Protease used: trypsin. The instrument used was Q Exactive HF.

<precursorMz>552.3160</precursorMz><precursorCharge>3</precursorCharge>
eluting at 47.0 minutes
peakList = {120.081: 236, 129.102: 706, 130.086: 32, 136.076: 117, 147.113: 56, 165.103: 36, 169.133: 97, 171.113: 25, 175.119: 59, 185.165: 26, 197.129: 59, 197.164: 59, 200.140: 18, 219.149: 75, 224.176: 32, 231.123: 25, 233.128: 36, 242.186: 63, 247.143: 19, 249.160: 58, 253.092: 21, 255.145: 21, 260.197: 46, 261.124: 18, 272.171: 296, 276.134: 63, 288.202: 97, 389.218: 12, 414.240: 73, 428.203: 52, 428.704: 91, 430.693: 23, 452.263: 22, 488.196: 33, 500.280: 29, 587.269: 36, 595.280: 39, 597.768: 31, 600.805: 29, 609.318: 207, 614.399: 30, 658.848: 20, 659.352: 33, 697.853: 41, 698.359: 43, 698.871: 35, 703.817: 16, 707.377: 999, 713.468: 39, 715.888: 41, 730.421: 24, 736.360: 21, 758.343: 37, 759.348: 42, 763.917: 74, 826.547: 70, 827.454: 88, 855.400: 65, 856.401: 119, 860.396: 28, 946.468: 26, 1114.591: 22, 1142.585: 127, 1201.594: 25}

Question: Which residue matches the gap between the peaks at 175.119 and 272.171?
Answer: The observed gap, 97.052, agrees with the residue mass of proline (P), 97.053.

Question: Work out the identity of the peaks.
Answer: 175.119 is y1 +R | 272.171 is y2 +P | 736.360 is y6 | 609.318 is y10²⁺ | 658.848 is y11²⁺ +V | 707.377 is y12²⁺ +P | 763.917 is y13²⁺ +I | 242.186 is b2 +KI | 255.145 is y2-NH3 | 600.805 is y10-NH3²⁺ | 224.176 is b2-H2O | 169.133 is int PV-CO | 197.129 is int PV | 120.081 is immonium F

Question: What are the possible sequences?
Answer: KIPVPIRDFTSEPR, 99%